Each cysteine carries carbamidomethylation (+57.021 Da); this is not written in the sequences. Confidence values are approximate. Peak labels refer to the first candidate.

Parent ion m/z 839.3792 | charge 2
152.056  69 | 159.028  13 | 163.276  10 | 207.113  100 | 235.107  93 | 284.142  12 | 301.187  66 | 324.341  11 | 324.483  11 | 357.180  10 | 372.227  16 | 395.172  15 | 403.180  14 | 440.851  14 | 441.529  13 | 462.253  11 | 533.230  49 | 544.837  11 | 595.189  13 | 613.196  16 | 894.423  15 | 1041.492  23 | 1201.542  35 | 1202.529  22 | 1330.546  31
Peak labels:
462.253  y4
894.423  y8
1041.492  y9
1201.542  y10
1330.546  y11
235.107  b2
207.113  a2
Peptide call: AYLECFMTAELSDK
Assignment confidence: 0.90
PTMs: only the fixed ones; Monoisotopic mass: 1676.7426 Da; Explained intensity: 44%; Bonds covered: 6 of 13; Precursor neutral mass: 1676.744 Da; Order not fixed by the main ion series: A1-Y2, M7-E10, L11-K14

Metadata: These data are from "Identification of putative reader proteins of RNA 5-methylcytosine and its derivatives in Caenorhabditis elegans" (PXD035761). Organism of origin: Caenorhabditis elegans. The sample: material: whole worm lysate, RNA bait pulldown; time: gravid adult; medium: NGM plates with E. coli HB101. Enzymatic digestion was performed using trypsin. Data were collected on Q Exactive. These are deconvoluted peaks, so an ion of higher charge, the precursor included, can appear at its 1+ m/z.